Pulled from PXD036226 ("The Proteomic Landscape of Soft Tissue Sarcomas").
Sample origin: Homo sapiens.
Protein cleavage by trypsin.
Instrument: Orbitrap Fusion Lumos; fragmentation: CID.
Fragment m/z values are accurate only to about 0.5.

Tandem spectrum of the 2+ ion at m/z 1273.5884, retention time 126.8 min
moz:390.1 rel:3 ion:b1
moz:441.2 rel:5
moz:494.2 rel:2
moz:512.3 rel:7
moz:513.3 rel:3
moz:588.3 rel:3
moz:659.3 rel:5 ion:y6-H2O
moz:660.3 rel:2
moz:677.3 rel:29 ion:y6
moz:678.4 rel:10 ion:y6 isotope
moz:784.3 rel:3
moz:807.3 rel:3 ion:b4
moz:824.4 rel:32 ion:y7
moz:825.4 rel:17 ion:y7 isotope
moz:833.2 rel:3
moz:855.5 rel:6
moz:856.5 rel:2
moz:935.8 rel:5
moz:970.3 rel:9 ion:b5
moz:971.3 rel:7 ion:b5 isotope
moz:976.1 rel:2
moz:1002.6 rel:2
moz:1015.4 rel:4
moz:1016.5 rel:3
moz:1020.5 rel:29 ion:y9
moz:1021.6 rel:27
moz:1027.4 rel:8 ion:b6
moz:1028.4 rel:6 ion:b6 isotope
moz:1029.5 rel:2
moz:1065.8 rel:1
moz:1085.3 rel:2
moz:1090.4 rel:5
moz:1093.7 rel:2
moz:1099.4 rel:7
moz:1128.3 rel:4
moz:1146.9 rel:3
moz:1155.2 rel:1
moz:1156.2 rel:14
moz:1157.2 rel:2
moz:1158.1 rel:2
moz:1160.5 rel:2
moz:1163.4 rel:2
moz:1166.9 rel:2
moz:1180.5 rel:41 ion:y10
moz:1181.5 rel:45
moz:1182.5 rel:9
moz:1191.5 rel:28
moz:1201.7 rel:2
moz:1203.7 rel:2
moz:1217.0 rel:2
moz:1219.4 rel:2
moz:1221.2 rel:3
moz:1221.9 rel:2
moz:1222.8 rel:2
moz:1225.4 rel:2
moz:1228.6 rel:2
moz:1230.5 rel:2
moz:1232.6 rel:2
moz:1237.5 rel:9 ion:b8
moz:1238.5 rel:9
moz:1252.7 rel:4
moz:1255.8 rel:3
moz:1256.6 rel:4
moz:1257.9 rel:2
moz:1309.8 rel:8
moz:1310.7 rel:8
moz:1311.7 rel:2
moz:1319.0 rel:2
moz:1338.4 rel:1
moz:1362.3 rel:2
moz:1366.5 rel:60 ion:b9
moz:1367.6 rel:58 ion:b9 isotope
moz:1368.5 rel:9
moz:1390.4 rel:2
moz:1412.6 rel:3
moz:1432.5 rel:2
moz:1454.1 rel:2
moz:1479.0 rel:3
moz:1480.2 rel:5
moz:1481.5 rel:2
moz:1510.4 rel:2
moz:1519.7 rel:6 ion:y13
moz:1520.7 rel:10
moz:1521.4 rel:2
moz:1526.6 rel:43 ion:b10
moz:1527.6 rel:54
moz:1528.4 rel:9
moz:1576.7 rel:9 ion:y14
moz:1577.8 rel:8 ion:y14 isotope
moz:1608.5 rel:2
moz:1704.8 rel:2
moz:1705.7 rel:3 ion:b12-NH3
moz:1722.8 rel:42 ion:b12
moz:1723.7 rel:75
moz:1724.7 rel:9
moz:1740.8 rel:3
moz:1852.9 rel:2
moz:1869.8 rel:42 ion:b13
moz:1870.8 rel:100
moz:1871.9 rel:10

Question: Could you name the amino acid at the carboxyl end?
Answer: F, phenylalanine.

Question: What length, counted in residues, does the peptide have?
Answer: It contains 19 residues.

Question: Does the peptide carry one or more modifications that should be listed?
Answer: Yes, the peptide carries a TMT 6/10/11-plex tag on the N-terminus, carbamidomethylation on C1, carbamidomethylation on C3, carbamidomethylation on C4 and carbamidomethylation on C10.

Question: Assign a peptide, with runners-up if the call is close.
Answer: [TMT6plex]-C[Carbamidomethyl]PC[Carbamidomethyl]C[Carbamidomethyl]YGPLEC[Carbamidomethyl]PVFPTELAF [99%]

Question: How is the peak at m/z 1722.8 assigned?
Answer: Peak m/z 1722.8 -> b12: the first 12 residues (CPCCYGPLECPV), charge 1+.

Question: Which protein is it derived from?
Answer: Collagen alpha-3(VI) chain (COL6A3, P12111), residues 2387 to 2405.

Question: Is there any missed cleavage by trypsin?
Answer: Zero.

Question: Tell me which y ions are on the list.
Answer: y6, y7, y9, y10, y13 and y14.